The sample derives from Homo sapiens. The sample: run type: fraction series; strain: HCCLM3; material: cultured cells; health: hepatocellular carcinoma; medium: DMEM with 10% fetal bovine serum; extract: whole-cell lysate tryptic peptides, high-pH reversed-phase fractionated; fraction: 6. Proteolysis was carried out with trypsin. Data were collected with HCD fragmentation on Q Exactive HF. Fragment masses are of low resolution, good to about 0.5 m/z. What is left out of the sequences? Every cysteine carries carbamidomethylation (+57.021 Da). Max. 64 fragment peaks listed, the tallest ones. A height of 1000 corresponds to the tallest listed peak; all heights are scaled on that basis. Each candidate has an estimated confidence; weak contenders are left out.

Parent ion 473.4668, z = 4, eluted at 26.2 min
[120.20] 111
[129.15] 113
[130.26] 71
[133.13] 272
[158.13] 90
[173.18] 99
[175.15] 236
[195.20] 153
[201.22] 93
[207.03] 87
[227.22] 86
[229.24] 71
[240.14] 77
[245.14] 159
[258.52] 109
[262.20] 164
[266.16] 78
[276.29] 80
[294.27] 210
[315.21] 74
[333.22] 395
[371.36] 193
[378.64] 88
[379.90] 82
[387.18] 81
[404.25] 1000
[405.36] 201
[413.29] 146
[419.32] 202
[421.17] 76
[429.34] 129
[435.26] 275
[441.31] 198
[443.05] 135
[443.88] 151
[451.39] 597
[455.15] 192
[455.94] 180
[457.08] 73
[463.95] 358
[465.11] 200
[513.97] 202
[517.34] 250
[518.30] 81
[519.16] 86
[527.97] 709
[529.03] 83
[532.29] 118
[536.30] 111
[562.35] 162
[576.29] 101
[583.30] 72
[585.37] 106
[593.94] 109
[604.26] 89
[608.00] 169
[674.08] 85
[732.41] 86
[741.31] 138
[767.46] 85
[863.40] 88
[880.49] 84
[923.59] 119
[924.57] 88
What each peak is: immonium F 120.20 | y1-NH3 158.13 | y1 175.15 | b2 195.20 | y2-NH3 245.14 | y2 262.20 | a3 266.16 | b3 294.27 | y3-H2O 315.21 | y3 333.22 | b6²⁺ 371.36 | y4 404.25 | y4 iso1 405.36 | a4 413.29 | y7²⁺ 419.32 | b7²⁺ 435.26 | b4 441.31 | b8²⁺ 463.95 | y5 517.34 | y5 iso1 518.30 | b9²⁺ 527.97 | b5 604.26 | b10²⁺ 608.00 | b6 741.31
Candidates, best first:
1) HGVFYHQGQCCIAASR [0.99]
Mods: only the fixed ones; Formula: C80H119N27O23S2; Intensity explained: 54%; Cleavages seen: 14 of 15; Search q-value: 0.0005; Protein match: Aldehyde dehydrogenase 1A1 (ALDH1A1, P00352); Protein positions: 293-308; Termini: one end was not made by the enzyme; Order not fixed by the main ion series: H1-G2